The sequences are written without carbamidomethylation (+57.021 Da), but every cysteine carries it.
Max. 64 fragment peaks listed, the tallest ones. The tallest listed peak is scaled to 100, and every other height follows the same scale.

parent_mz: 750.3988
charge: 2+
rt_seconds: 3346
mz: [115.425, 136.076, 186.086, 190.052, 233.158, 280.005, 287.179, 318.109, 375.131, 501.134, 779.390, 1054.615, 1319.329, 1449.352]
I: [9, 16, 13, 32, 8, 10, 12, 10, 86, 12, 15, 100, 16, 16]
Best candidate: (ac)-M(ox)QGAPVIVVNANTK, probability 0.90
Precursor mass error: +1.1 ppm
Intensity explained: 68%
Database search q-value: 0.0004
Order not shown by the fragments: P5-K14
Marked peaks: int QG = 186.086, b1 = 190.052, b2 = 318.109, b3 = 375.131, y10 = 1054.615

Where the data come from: Sample organism: Paramecium tetraurelia. Cleavage enzyme: trypsin. Measured on timsTOF Pro 2.